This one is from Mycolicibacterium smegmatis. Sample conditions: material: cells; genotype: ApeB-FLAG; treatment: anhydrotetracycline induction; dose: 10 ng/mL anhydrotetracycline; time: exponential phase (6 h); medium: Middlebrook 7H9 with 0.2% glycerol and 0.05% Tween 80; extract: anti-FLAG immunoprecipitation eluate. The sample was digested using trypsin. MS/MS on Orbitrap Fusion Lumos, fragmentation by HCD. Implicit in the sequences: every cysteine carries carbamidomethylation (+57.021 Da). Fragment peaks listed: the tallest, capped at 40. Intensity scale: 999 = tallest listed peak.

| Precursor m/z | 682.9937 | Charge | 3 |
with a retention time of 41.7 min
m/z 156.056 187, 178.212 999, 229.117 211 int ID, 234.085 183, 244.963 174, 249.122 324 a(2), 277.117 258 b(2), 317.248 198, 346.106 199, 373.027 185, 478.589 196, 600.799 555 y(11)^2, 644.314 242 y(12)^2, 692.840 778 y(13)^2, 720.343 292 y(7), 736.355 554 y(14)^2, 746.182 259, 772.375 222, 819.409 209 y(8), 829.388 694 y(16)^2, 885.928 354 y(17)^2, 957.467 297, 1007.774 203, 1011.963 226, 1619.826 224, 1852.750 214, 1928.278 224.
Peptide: EFIDASPSPFHVCATAAAR (confidence 0.90)
Modifications: only the fixed ones
Calculated mass: 2045.9629 Da
Matched intensity: 52%
Bonds covered: 8 of 18
Species: Mycolicibacterium smegmatis
Neutral mass: 2045.959 Da
Order taken from the database: E1-F2, D4-A5, P9-H11, C13-R19